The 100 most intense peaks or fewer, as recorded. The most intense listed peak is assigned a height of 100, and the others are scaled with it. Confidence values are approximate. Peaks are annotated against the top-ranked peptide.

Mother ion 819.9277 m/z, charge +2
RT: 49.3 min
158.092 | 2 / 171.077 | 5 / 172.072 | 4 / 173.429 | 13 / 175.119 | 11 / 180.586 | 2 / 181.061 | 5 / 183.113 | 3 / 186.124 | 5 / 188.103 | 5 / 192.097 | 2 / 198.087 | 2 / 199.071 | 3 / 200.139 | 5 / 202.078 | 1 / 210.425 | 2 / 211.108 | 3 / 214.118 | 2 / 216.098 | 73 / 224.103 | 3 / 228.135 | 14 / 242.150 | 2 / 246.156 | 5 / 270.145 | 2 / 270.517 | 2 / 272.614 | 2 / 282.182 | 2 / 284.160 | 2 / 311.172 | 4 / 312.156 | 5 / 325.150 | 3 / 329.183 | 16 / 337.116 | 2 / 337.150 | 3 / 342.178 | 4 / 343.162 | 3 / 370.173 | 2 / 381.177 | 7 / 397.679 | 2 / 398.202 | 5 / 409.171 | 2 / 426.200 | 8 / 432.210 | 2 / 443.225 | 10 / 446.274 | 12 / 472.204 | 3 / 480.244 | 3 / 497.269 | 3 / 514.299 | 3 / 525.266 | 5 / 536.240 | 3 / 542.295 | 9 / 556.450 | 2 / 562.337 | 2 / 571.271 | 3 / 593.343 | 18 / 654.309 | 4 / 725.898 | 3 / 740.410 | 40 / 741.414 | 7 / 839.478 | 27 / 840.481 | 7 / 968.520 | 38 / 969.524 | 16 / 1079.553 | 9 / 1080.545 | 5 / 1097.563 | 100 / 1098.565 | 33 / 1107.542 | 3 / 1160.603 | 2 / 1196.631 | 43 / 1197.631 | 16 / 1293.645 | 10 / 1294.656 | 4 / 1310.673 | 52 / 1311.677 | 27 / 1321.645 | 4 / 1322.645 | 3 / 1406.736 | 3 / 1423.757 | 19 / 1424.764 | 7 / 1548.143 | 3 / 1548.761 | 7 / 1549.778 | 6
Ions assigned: 175.119 (y1+), 246.156 (y2+), 446.274 (y4+), 593.343 (y5+), 740.410 (y6+), 839.478 (y7+), 968.520 (y8+), 1097.563 (y9+), 1196.631 (y10+), 1310.673 (y11+), 1423.757 (y12+), 216.098 (b2+), 329.183 (b3+), 443.225 (b4+), 542.295 (b5+), 158.092 (y1-NH3+), 1079.553 (y9-H2O+), 1293.645 (y11-NH3+), 1406.736 (y12-NH3+), 198.087 (b2-H2O+), 199.071 (b2-NH3+), 311.172 (b3-H2O+), 312.156 (b3-NH3+), 426.200 (b4-NH3+), 525.266 (b5-NH3+), 654.309 (b6-NH3+), 188.103 (a2+), 514.299 (a5+), 186.124 (int(NV-CO)), 200.139 (int(NL-CO)), 214.118 (int(NV)), 228.135 (int(NL)), 325.150 (int(NVE-H2O)), 342.178 (int(NLN)), 343.162 (int(NVE)), 472.204 (int(NVEE)), 741.414 (y6+ isotope), 840.481 (y7+ isotope), 969.524 (y8+ isotope), 1098.565 (y9+ isotope), 1197.631 (y10+ isotope), 1294.656 (y11-NH3+ isotope), 1311.677 (y11+ isotope), 1424.764 (y12+ isotope)
Match: TNLNVEEVFFSIAR
Estimated probability: 99%
Mods: none
Elemental formula: C74H115N19O23
Calculated monoisotopic mass: 1637.8413 Da
Mass error: -0.3 ppm
Bonds covered: 11 of 13
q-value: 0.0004
From protein: Ras-related protein RAB1BV (RAB1BV, Q39433)
Residues: 162-175
Organism: Beta vulgaris
Precursor neutral mass: 1637.841 Da

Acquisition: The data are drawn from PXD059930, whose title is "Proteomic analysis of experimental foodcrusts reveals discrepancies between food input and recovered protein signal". Enzymatic digestion was performed using trypsin. Spectra were recorded on Orbitrap Fusion using HCD fragmentation.